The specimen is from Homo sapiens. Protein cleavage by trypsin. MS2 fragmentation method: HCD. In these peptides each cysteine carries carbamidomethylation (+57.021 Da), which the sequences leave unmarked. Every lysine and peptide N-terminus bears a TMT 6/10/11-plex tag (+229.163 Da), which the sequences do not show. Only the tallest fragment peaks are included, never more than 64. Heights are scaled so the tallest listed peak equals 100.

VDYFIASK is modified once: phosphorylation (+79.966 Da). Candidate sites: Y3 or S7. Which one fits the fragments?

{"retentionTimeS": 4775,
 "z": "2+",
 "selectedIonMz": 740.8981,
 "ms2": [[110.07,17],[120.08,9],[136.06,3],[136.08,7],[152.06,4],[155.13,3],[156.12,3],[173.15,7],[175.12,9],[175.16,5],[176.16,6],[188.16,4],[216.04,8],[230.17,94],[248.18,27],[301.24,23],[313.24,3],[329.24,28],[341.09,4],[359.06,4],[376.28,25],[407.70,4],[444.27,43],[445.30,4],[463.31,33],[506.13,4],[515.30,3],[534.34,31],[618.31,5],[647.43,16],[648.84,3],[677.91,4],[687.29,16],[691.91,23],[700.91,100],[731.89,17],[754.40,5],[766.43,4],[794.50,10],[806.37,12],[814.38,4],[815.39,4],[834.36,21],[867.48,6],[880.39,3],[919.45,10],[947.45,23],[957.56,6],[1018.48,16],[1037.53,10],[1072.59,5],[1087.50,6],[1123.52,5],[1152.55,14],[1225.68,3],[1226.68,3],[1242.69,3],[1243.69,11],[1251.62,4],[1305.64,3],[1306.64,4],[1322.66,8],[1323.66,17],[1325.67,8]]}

Ion evidence (y2 at 463.31, y3 at 534.34 and b5 at 947.45) fits Y3, not S7. Modification site Y3, peptide VDY(+79.97)FIASK.

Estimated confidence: high
Ions assigned: 376.28 (y1); 463.31 (y2); 534.34 (y3); 647.43 (y4); 794.50 (y5); 1037.53 (y6); 1152.55 (y7); 329.24 (b1); 444.27 (b2); 687.29 (b3); 834.36 (b4); 947.45 (b5); 1018.48 (b6); 445.30 (y2-H2O); 1087.50 (b7-H2O); 301.24 (a1); 806.37 (a4); 919.45 (a5); 691.91 (parent-H3PO4++); 731.89 (parent-H2O++); 359.06 (int(DY(+79.97))); 506.13 (int(DY(+79.97)F)); 120.08 (F immonium); 136.08 (Y immonium); 216.04 (Y(ph) immonium); 230.17 (intact tag)